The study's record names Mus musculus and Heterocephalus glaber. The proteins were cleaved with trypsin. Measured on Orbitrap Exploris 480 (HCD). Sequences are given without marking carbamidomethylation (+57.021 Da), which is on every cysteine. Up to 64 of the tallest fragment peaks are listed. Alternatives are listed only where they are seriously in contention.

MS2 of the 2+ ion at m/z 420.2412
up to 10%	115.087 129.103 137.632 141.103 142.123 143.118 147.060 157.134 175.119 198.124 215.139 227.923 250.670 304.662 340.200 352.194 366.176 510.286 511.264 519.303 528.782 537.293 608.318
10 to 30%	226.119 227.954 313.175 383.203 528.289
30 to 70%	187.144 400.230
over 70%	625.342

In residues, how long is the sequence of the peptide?
Length: 7 residues.

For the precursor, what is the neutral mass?
Computed: 838.468 Da. Method: (m/z − 1.00728) × 2.

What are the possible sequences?
1. TLPQPQR - almost certain, 99%

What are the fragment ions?
625.342 y5
400.230 y3
187.144 a2
313.175 y5++
226.119 internal PQ
528.289 y4
383.203 y3-NH3
198.124 internal PQ-CO
215.139 b2
511.264 y4-NH3
304.662 y5-NH3++
175.119 y1
608.318 y5-NH3

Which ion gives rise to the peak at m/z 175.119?
The ion at m/z 175.119 is y1, corresponding to the last residue (R), charge 1+.

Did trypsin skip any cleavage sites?
No missed sites.

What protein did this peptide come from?
Palmitoyl thioesterase CPT1C (Cpt1c, Q8BGD5, Mus musculus), residues 507 to 513 (shared; other genes: 2).